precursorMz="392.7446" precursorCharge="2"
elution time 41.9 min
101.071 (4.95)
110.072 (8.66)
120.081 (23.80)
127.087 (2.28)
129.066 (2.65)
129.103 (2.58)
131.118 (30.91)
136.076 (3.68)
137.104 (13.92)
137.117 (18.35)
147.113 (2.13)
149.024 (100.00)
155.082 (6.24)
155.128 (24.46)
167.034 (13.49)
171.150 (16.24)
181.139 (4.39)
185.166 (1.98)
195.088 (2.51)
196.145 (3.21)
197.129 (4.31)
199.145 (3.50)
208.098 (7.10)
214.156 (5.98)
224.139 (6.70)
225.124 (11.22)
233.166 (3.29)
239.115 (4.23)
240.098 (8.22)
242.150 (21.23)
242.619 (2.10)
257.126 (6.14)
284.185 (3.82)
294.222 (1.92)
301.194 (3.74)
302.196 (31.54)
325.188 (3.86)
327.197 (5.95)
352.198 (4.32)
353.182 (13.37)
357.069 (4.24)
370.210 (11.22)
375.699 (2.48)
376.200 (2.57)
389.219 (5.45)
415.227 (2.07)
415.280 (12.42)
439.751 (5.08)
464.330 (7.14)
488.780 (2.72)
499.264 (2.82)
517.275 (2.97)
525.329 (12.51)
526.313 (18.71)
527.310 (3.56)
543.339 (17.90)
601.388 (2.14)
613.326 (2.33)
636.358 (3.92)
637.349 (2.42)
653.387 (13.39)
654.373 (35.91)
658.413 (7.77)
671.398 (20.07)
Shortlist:
1. LGAQFLK[Label:13C(6)15N(2)] (0.98)
PTMs: a heavy SILAC label on K7
Calculated monoisotopic mass: 783.4734 Da
Intensity explained: 42%
Bond coverage: 5 of 6
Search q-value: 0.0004
From protein: MANSC domain-containing protein 4 (MANSC4, A6NHS7)
Protein positions: 51-57
Protein's organism: Homo sapiens
Neutral mass: 783.475 Da
Stretches of unproven order: G2-A3
Assignments: {"y1": 155.13, "y3": 415.28, "y4": 543.34, "y6": 671.40, "b3": 242.15, "b4": 370.21, "b5": 517.28, "y1-H2O": 137.12, "y4-H2O": 525.33, "y4-NH3": 526.31, "y6-NH3": 654.37, "b3-H2O": 224.14, "b4-H2O": 352.20, "b4-NH3": 353.18, "b5-H2O": 499.26, "a3": 214.16, "internal GAQ": 257.13, "internal QFL": 389.22, "imm(Q)": 101.07, "imm(F)": 120.08}

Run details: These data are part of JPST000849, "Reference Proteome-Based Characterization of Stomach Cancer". Organism of origin: Homo sapiens. Recorded for this sample: strain: MKN-74; material: cells; health: stomach cancer; fraction: fraction 7. The peptides result from digestion with trypsin. Acquisition details: instrument Q Exactive, fragmentation HCD.